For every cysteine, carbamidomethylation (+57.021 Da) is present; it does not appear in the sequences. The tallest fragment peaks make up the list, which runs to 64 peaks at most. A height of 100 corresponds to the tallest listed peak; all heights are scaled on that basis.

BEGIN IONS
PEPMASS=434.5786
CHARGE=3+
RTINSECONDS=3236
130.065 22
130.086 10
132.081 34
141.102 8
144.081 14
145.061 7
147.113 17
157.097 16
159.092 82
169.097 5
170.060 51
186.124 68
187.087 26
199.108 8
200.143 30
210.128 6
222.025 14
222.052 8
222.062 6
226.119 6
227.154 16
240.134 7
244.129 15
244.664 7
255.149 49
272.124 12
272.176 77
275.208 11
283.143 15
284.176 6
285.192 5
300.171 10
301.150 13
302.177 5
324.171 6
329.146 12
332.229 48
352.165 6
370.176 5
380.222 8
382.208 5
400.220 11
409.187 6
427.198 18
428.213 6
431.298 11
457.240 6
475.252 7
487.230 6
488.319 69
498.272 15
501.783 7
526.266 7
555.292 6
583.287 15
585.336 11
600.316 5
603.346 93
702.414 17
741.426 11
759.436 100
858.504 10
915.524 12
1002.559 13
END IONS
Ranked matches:
- WISGVGVDGVGKK (confidence 99%)
Calculated mass: 1300.7139 Da | Precursor error: +0.0 ppm | Explained intensity: 64% | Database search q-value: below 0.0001 | Organism: Cajanus cajan
Labelled peaks:
147.113: y1
275.208: y2
332.229: y3
431.298: y4
488.319: y5
244.664: y5++
603.346: y6
302.177: y6++
702.414: y7
759.436: y8
380.222: y8++
858.504: y9
915.524: y10
1002.559: y11
501.783: y11++
300.171: b2
600.316: b6
130.086: y1-NH3
585.336: y6-H2O
741.426: y8-H2O
272.176: a2
145.061: SG internal
157.097: GV internal
186.124: GK internal
226.119: SGV-H2O internal
244.129: SGV internal
272.124: GVD internal
285.192: VGK internal
301.150: SGVG internal
329.146: GVDG internal
159.092: immonium W

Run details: Species: Cajanus cajan. Sample conditions: material: leaf. Peptides were generated by digestion with trypsin. The mass spectrometer used for acquisition was Q Exactive HF.